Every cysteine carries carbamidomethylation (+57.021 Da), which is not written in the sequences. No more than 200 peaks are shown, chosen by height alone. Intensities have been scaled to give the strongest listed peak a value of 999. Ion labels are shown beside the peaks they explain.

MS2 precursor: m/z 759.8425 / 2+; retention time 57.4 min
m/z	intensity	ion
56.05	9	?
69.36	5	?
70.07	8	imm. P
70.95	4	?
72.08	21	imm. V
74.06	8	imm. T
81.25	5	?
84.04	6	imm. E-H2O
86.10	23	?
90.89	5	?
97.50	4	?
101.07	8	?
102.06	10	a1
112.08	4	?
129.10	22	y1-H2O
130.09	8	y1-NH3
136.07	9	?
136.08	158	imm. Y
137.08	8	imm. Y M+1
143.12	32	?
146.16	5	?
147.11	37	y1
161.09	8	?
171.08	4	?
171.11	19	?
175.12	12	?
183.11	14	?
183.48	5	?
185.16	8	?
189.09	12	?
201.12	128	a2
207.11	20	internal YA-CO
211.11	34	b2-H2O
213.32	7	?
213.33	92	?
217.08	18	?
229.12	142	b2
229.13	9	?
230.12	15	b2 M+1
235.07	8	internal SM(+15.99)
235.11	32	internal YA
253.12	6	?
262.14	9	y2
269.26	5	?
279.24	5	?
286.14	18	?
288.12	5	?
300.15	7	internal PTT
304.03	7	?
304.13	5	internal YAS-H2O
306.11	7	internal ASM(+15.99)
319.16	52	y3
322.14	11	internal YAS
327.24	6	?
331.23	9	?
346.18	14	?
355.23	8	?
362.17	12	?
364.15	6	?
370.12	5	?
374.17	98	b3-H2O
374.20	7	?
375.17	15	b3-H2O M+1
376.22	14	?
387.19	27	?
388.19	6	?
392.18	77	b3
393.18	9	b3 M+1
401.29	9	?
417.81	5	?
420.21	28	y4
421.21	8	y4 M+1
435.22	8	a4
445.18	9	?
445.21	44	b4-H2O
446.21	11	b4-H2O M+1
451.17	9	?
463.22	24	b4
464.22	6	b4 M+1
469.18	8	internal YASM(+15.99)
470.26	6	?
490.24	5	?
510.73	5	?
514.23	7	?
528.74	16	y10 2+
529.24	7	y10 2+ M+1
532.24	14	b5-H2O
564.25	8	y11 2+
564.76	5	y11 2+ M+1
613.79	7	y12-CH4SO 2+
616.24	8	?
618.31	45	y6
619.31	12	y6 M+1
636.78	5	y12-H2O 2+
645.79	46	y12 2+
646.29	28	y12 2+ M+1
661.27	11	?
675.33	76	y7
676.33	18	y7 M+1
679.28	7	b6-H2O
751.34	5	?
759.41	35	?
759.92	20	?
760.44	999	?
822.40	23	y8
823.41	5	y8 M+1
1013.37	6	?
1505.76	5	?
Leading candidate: EVYASM(+15.99)FGPTTGDK
Assignment confidence: 0.99
Other possibilities: -
PTMs: oxidation on M6 | Theoretical neutral mass: 1517.6708 Da | Precursor error: -0.2 ppm | Matched intensity: 47% | Cleavages seen: 10 of 13 | Species: Cryptococcus neoformans | Neutral mass: 1517.670 Da

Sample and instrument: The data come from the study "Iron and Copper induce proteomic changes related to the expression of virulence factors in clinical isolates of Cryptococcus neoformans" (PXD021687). The sample is from Cryptococcus neoformans VNI. The sample: strain: clinical isolate 2807 (VNI); material: cytoplasmic protein extract of yeast cells; medium: minimal medium. Digestion enzyme: trypsin. The instrument in this experiment was Q Exactive HF.